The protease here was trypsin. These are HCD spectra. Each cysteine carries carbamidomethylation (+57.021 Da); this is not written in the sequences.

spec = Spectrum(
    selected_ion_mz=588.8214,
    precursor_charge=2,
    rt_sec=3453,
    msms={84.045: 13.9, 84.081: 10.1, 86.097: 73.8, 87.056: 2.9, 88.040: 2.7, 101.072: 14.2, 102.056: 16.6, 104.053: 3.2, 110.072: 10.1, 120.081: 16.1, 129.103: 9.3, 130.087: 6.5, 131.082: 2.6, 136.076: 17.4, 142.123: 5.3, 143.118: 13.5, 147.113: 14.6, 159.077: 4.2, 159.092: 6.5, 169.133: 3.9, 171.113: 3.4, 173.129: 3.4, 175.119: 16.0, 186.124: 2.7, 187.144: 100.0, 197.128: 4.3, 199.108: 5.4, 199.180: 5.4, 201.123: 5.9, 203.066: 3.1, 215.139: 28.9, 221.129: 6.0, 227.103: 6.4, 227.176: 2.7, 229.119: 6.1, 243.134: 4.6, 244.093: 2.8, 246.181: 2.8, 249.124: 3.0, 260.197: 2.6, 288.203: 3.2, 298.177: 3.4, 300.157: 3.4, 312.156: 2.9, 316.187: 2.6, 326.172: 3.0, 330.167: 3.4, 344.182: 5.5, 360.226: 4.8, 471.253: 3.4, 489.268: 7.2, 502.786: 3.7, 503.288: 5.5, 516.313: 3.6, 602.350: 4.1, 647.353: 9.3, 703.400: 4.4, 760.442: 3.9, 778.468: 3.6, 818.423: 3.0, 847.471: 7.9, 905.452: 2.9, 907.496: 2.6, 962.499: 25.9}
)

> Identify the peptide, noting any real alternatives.
TIDSLMLLDR
P(correct): 0.99

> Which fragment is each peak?
mz,ion
86.10,imm L/I
88.04,imm D
104.05,imm M
173.13,int. SL-CO
175.12,y1
187.14,a2
197.13,b2-H2O
199.18,int. LL-CO
201.12,int. SL
203.07,int. DS
215.14,b2
227.18,int. LL
229.12,int. ID
312.16,b3-H2O
330.17,b3
516.31,y4
647.35,y5
760.44,y6
847.47,y7
962.50,y8
Likely interfering peptide: TITLEVEASDTIENVK [z=3] - y1 147.11, y2 246.18, b3 316.19, y3 360.23, y4 489.27, y5 602.35, y6 703.40, y7 818.42, y8 905.45